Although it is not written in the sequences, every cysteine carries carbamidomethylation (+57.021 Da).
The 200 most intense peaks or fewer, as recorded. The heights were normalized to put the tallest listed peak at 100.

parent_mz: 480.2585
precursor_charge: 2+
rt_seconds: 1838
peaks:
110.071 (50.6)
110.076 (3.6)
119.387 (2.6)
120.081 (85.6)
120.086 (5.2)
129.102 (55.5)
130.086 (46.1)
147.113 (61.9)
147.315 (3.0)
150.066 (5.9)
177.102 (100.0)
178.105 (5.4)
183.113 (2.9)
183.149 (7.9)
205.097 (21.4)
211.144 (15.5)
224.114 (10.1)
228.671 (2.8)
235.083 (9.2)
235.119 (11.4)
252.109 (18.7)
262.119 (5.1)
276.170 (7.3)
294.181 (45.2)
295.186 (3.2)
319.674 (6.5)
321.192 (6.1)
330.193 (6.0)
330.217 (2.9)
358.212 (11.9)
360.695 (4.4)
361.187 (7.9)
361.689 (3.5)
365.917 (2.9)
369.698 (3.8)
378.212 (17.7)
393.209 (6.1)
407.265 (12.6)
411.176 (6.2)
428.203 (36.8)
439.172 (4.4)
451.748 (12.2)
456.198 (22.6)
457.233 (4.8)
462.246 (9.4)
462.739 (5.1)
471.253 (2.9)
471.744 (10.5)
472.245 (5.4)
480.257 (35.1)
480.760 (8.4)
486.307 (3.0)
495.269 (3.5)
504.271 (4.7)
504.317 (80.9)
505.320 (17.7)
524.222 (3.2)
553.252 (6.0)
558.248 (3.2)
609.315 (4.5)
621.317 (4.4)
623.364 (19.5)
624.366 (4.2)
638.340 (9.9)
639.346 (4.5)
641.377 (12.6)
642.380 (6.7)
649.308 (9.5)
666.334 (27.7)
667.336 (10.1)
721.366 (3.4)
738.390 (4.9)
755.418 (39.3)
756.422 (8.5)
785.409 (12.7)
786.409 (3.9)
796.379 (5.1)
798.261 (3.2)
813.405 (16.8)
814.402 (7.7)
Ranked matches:
1. GFNHPLFK - near certain, 99%
Modified residues: none
Molecular formula: C47H66N12O10
Error: -0.0 ppm
Intensity explained: 88%
Cleavages seen: 7 of 7
Observed mass: 958.502 Da
Residues whose order the peaks leave open: none
Ions assigned:
y1: 147.113
y2: 294.181
y3: 407.265
y4: 504.317
y5: 641.377
y5^2: 321.192
y6: 755.418
y6^2: 378.212
y7^2: 451.748
b2: 205.097
b4: 456.198
b5: 553.252
b6: 666.334
b7: 813.405
y1-H2O: 129.102
y1-NH3: 130.086
y2-H2O: 276.170
y4-H2O: 486.307
y6-NH3: 738.390
y6-NH3^2: 369.698
b4-NH3: 439.172
b6-NH3: 649.308
b7-NH3: 796.379
a2: 177.102
a4: 428.203
a6: 638.340
a7: 785.409
prec-H2O^2: 471.253
prec-NH3^2: 471.744
prec^2: 480.257
internal PL-CO: 183.149
internal PL: 211.144
internal NH-CO: 224.114
internal HP: 235.119
internal NH: 252.109
internal FN: 262.119
internal PLF: 358.212
internal NHPL: 462.246
internal HPLF: 495.269
Imm-H: 110.071
Imm-F: 120.081
a2+i: 178.105
y2+i: 295.186
prec-NH3^2+i: 472.245
prec^2+i: 480.760
y4+i: 505.320
a6+i: 639.346
y5+i: 642.380
b6+i: 667.336
y6+i: 756.422
a7+i: 786.409
b7+i: 814.402

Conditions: Experimental condition: organism: Escherichia phage; strain: phi296; material: CsCl-purified phage particles; shiga toxin gene: absent. Proteolysis was carried out with trypsin. The measurements used Orbitrap Fusion Lumos as the mass spectrometer and HCD for fragmentation.